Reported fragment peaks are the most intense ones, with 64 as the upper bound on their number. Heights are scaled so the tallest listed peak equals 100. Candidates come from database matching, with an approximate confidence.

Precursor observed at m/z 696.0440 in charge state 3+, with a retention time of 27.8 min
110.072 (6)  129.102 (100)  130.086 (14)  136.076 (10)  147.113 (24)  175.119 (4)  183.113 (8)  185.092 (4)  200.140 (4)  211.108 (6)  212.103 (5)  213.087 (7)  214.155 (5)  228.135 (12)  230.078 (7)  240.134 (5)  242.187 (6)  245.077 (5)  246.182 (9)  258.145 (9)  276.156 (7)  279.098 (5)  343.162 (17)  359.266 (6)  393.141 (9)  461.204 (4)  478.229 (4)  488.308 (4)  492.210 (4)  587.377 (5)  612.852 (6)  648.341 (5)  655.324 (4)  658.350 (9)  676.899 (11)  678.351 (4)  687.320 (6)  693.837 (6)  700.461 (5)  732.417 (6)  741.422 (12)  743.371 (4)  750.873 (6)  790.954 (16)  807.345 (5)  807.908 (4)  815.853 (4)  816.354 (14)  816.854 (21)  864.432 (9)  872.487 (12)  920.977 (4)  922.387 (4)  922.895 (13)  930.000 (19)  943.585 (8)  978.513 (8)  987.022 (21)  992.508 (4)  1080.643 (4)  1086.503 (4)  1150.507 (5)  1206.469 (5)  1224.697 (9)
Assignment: INDYVEKGSHGK(+58.01)IVELVK (likely)
Neutral mass: 2085.110 Da
Peak assignments: 110.072 imm. H, 129.102 y1-18, 130.086 y1-17, 136.076 imm. Y, 147.113 y1, 200.140 a2, 211.108 b2-17, 228.135 b2, 230.078 internal ND, 240.134 internal EK-18, 246.182 y2, 258.145 internal EK, 279.098 internal DY, 343.162 b3, 359.266 y3, 393.141 internal NDY, 488.308 y4, 492.210 internal NDYV, 587.377 y5, 612.852 y11^2, 658.350 y17^3, 676.899 y12^2, 693.837 b12^2, 700.461 y6, 732.417 y13-18^2, 741.422 y13^2, 790.954 y14^2, 864.432 b15^2, 872.487 y15^2, 920.977 b16^2, 930.000 y16^2, 943.585 y8, 978.513 y17-17^2, 987.022 y17^2, 1080.643 y9, 1224.697 y11

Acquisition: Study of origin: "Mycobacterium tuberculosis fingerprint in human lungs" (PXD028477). Organisms in this study: Homo sapiens and Mycobacterium tuberculosis H37Rv. Proof-of-concept study testing whether pulmonary tuberculosis can be diagnosed from exhaled breath condensate (EBC) by detecting Mycobacterium tuberculosis lipids, lipoarabinomannan and proteins. Label-free proteomics compared individual EBCs from smear-positive adult TB patients and culture- or smear-positive children with healthy adults, healthy children and adults with bacterial pneumonia, and followed some children during anti-TB treatment. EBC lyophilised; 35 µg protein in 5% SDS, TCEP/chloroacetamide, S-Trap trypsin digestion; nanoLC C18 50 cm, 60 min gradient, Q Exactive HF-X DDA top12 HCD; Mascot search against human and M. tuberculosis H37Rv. Digest: trypsin. What were the spectra measured on? Q Exactive HF-X.